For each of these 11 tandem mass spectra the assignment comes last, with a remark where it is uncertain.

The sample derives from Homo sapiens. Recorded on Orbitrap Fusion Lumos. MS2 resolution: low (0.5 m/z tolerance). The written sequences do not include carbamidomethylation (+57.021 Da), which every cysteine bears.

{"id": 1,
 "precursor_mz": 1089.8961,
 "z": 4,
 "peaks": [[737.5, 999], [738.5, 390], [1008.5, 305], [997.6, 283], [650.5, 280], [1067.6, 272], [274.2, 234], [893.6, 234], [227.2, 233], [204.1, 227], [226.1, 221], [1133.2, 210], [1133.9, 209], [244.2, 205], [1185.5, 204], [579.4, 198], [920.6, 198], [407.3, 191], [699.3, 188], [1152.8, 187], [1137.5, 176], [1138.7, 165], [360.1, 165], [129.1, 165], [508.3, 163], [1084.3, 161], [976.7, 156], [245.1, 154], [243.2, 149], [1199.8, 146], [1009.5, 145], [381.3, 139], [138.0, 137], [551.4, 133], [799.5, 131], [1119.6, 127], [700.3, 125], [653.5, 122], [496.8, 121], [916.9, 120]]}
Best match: unknown
Measured neutral mass: 4355.555 Da

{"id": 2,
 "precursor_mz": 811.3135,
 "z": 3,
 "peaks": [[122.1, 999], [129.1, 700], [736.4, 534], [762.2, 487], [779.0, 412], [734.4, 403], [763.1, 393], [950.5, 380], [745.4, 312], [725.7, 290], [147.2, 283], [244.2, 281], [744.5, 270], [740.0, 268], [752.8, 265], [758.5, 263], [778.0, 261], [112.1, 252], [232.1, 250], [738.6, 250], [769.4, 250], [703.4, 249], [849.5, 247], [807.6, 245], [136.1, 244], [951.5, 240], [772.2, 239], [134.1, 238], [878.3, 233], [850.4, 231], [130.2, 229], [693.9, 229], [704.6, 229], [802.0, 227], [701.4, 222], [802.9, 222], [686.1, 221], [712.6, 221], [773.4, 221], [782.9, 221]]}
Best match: unknown
Measured neutral mass: 2430.919 Da

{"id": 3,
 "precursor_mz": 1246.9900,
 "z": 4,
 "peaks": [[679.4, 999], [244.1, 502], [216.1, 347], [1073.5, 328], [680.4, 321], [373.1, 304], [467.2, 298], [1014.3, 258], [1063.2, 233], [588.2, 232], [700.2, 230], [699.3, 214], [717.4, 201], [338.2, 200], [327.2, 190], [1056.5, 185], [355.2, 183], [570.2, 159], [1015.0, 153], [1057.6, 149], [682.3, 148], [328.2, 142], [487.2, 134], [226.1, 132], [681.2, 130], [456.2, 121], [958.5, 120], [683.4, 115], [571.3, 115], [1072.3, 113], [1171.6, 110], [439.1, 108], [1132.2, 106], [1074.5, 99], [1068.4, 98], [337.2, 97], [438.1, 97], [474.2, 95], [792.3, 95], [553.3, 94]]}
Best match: unidentified
Measured neutral mass: 4983.931 Da

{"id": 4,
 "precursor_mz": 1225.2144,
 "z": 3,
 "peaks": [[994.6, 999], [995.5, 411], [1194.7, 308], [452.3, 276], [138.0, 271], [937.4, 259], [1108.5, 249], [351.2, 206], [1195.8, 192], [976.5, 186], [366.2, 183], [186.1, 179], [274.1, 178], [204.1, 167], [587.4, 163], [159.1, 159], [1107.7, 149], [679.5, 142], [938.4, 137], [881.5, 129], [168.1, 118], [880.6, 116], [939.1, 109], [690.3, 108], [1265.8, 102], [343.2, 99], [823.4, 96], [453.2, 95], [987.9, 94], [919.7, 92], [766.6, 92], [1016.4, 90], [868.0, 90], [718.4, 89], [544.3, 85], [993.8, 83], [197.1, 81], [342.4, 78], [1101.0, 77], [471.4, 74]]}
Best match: unassigned
Measured neutral mass: 3672.621 Da

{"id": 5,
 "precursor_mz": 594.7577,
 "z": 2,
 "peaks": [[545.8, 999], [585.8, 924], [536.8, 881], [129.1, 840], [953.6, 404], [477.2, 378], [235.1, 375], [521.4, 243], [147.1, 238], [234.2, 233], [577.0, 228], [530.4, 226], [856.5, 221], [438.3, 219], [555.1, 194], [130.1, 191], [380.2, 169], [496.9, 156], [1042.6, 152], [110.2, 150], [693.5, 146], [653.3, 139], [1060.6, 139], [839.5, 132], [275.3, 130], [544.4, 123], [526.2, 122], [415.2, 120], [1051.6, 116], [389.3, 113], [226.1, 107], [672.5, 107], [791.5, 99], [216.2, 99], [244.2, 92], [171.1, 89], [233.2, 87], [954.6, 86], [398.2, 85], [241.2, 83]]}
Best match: HPYYNS[Phospho]ISK (strong); alternatively HPYYNSIS[Phospho]K (very weak)
Monoisotopic mass: 1187.5012 Da | Explained intensity: 60% | Source protein: Phosphoglycerate mutase 2 (PGAM2, P15259) | Organism: Homo sapiens | Measured neutral mass: 1187.501 Da
Peak identities for the leading candidate: 545.8 = precursor-H3PO4^2+ | 585.8 = precursor-H2O^2+ | 129.1 = y1-H2O | 953.6 = y8-H3PO4 | 477.2 = y8-H3PO4^2+ | 235.1 = b2 | 147.1 = y1 | 234.2 = y2 | 530.4 = y5-H3PO4 | 856.5 = y7-H3PO4 | 380.2 = b3-H2O | 1042.6 = b8 | 693.5 = y6-H3PO4 | 526.2 = y8^2+ | 1051.6 = y8 | 791.5 = y6 | 216.2 = y2-H2O | 398.2 = b3

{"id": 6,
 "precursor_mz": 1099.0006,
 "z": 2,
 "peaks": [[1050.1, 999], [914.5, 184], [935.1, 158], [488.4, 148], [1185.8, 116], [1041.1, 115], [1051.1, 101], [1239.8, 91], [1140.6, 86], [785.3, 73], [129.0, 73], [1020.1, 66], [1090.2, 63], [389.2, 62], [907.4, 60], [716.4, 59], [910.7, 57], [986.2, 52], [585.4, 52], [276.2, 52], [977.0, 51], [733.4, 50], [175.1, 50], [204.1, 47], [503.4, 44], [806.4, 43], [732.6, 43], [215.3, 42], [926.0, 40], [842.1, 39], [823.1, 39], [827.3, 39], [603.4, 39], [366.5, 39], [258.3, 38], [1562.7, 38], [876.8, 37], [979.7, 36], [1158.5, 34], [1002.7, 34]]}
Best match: TEAREES[Phospho]EPEVKEDVIEK (very strong)
Monoisotopic mass: 2195.9835 Da | Explained intensity: 65% | Source protein: Microtubule-associated protein 1A (MAP1A, P78559) | Organism: Homo sapiens | Measured neutral mass: 2195.987 Da
Peak identities: 1050.1 = precursor-H3PO4^2+ | 914.5 = b8-H3PO4 | 935.1 = y16-H3PO4^2+ | 488.4 = y4 | 1185.8 = y10 | 1239.8 = b11-H3PO4 | 1140.6 = b10-H3PO4 | 785.3 = b7-H3PO4 | 1090.2 = precursor-H2O^2+ | 389.2 = y3 | 716.4 = b6 | 585.4 = y5-H2O | 276.2 = y2 | 977.0 = b17-H3PO4^2+ | 603.4 = y5 | 258.3 = y2-H2O

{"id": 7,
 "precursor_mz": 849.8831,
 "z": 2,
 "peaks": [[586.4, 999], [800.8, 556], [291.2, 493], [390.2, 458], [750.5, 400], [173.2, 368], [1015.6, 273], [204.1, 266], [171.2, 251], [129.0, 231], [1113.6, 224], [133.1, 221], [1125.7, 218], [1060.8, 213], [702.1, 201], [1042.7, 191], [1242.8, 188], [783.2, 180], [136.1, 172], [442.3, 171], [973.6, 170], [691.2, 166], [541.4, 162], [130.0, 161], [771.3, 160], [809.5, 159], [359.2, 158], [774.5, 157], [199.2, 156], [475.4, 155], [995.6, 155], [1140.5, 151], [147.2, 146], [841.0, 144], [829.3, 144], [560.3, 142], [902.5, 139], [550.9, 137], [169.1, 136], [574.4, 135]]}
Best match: TPCTVS[Phospho]CNIPVVSGK (moderate); alternatively TPCT[Phospho]VSCNIPVVSGK (very weak)
Source protein: Fibrinogen beta chain (FGB, P02675) | Organism: Homo sapiens | Measured neutral mass: 1697.752 Da
Peak identities for the leading candidate: 586.4 = y6 | 800.8 = precursor-H3PO4^2+ | 291.2 = y3 | 390.2 = y4 | 750.5 = y14-H3PO4^2+ | 1015.6 = b9-H3PO4 | 204.1 = y2 | 171.2 = a2 | 129.0 = y1-H2O | 1113.6 = b9 | 702.1 = y13-H3PO4^2+ | 1042.7 = y10-H3PO4 | 1242.8 = y12-H3PO4 | 442.3 = b4-H2O | 973.6 = y9 | 541.4 = b5-H2O | 359.2 = b3 | 199.2 = b2 | 1140.5 = y10 | 147.2 = y1 | 841.0 = precursor-H2O^2+ | 902.5 = b8-H3PO4

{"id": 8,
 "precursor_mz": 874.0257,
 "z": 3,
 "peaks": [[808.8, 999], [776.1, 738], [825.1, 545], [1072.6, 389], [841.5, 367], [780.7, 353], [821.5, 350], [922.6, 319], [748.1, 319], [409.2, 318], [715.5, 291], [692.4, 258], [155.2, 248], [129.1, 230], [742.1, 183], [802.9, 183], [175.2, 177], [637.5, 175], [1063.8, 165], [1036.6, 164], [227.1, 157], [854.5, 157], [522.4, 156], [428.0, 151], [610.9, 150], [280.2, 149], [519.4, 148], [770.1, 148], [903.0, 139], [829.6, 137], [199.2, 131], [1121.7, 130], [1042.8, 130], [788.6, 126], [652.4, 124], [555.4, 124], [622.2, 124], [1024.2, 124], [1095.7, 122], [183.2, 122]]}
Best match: S[Phospho]LPELDRDKS[Phospho]DS[Phospho]DTEGLLFSR (moderate); alternatively S[Phospho]LPELDRDKSDS[Phospho]DT[Phospho]EGLLFSR (very weak); alternatively S[Phospho]LPELDRDKS[Phospho]DSDT[Phospho]EGLLFSR (very weak)
Source protein: Band 4.1-like protein 1 (EPB41L1, Q9H4G0) | Organism: Homo sapiens | Measured neutral mass: 2619.055 Da
Peak identities for the leading candidate: 841.5 = precursor-H3PO4^3+ | 780.7 = y19^3+ | 821.5 = y7 | 922.6 = y8 | 748.1 = y19-H3PO4^3+ or y18^3+ | 409.2 = y3 or b4-H3PO4 | 692.4 = y6 | 175.2 = y1 | 1036.6 = b9-H3PO4 | 522.4 = y4 | 280.2 = b3-H3PO4 | 1121.7 = y19-H3PO4^2+ | 183.2 = b2-H3PO4

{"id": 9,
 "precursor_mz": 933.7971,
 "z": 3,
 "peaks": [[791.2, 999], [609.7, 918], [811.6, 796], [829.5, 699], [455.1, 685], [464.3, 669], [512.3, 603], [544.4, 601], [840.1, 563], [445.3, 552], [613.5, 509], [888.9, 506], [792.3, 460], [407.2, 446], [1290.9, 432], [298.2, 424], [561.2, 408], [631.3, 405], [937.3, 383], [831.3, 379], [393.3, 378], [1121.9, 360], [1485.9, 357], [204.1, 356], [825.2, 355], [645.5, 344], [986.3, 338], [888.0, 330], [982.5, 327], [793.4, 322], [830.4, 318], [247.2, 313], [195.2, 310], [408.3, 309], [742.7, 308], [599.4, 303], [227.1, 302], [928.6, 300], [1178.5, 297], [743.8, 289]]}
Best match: TPVFVSPTPPPPPPPLPSALS[Phospho]TS[Phospho]SLR (very weak); alternatively TPVFVSPTPPPPPPPLPSALS[Phospho]TSS[Phospho]LR (very weak); alternatively TPVFVSPTPPPPPPPLPSALS[Phospho]T[Phospho]SSLR (very weak); alternatively TPVFVSPTPPPPPPPLPSALST[Phospho]S[Phospho]SLR (very weak)
Measured neutral mass: 2798.369 Da
Peak identities for the leading candidate: 811.6 = b16^2+ | 829.5 = b8 | 544.4 = b5 | 840.1 = y16-H3PO4^2+ or y15^2+ | 445.3 = b4 | 298.2 = b3 | 631.3 = b6 | 937.3 = y17^2+ or y18-H3PO4^2+ | 986.3 = y18^2+ | 830.4 = b8 M+1 | 1178.5 = y10

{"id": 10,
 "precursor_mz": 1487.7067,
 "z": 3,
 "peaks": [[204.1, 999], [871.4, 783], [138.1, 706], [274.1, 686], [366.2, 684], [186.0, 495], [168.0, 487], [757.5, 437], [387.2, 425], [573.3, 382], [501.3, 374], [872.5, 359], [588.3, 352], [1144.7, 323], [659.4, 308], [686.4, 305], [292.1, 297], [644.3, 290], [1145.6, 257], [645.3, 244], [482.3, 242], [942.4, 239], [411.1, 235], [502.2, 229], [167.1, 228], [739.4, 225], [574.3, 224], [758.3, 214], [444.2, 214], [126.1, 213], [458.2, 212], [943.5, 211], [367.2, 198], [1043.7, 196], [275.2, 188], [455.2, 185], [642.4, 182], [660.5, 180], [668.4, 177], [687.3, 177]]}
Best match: unassigned
Measured neutral mass: 4460.098 Da

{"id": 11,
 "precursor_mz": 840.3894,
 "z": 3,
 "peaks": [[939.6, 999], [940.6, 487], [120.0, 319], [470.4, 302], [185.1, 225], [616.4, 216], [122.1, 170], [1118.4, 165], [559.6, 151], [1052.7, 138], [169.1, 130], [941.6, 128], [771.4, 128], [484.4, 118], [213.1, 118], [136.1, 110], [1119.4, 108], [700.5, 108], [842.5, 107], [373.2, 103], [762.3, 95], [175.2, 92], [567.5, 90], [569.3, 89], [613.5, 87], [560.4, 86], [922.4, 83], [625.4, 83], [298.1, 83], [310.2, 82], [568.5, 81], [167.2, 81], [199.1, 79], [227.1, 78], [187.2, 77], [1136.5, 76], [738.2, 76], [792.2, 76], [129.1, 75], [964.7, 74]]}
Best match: RGSS[Phospho]GS[Phospho]VDETLFALPAASEPVIR (very weak); alternatively RGS[Phospho]SGS[Phospho]VDETLFALPAASEPVIR (very weak); alternatively RGS[Phospho]S[Phospho]GSVDETLFALPAASEPVIR (very weak)
Source protein: Reticulon-4 (RTN4, Q9NQC3) | Organism: Homo sapiens | Measured neutral mass: 2518.146 Da
Peak identities for the leading candidate: 939.6 = y9 | 940.6 = y9 M+1 | 120.0 = immonium F | 470.4 = y9^2+ | 616.4 = b11-H2O^2+ | 1118.4 = b10-H2O | 1052.7 = y10 | 771.4 = y7 | 484.4 = y4 | 700.5 = y6 | 842.5 = y8 | 175.2 = y1 | 613.5 = y5 | 625.4 = b11^2+ | 1136.5 = b10 | 129.1 = a1